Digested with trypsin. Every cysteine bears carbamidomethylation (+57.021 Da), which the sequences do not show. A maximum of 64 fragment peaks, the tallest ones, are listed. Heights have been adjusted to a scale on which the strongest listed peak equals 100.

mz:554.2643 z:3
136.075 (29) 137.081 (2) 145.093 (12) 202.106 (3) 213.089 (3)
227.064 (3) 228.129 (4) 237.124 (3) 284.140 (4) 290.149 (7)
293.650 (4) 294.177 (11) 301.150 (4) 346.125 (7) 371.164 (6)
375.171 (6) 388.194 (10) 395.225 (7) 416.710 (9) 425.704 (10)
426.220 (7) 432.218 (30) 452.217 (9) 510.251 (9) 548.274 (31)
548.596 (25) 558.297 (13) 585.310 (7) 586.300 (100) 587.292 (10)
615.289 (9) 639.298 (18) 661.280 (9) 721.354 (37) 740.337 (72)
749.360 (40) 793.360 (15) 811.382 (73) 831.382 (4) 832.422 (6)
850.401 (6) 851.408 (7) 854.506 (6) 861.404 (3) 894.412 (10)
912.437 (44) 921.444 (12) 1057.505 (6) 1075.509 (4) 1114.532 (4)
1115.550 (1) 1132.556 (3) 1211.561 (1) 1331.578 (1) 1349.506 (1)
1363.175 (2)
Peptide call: RSSTPGYTATEDTFK - high
PTMs: none
Formula: C71H109N19O27
Bonds covered: 9 of 14
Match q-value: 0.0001
Observed mass: 1659.771 Da
Order not shown by the fragments: R1-T4, P5-G6, F14-K15
Identified fragments: [(294.18, "y2"), (395.23, "y3"), (510.25, "y4"), (639.30, "y5"), (740.34, "y6"), (811.38, "y7"), (912.44, "y8"), (1075.51, "y9"), (615.29, "y11++"), (432.22, "b4"), (586.30, "b6"), (293.65, "b6++"), (749.36, "b7"), (850.40, "b8"), (425.70, "b8++"), (921.44, "b9"), (793.36, "y7-H2O"), (894.41, "y8-H2O"), (1211.56, "y11-H2O"), (452.22, "b9-H2O++"), (558.30, "a6"), (548.60, "prec-NH3+++"), (346.13, "int(TED)"), (136.08, "imm(Y)")]